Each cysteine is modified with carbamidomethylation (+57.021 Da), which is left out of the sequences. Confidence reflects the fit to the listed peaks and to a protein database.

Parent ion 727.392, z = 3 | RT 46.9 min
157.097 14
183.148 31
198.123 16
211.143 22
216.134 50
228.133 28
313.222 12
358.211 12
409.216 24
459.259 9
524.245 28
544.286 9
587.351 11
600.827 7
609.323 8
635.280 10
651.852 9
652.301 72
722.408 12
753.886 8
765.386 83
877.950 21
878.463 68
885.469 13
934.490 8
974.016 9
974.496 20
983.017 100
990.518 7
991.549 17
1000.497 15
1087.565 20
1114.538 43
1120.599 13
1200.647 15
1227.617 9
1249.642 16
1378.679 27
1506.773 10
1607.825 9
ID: SKPIFTKEEELLLQDFSR
Estimated confidence: confident
Mods: none
Calculated mass: 2179.1525 Da
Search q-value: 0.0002
Measured neutral mass: 2179.154 Da
Stretches of unproven order: S1-K2, F16-R18
Peak assignments:
mz,ion
157.097,b3++
183.148,internal PI-CO
198.123,b2-H2O
211.143,internal PI
216.134,b2
358.211,internal PIF
409.216,y3
459.259,internal PIFT
524.245,y4
587.351,internal PIFTK
635.280,y5-NH3
651.852,b11++
652.301,y5
753.886,y12++
765.386,y6
877.950,y14++
878.463,y7
934.490,y15++
974.016,y16-H2O++
974.496,y16-NH3++
983.017,y16++
991.549,y8
1120.599,y9
1249.642,y10
1378.679,y11
1506.773,y12
1607.825,y13

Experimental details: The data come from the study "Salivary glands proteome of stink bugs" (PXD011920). The sample: material: salivary glands (mature females); extract: soluble protein, trypsin digest. The enzyme used for digestion was trypsin. Instrument: Q Exactive Plus.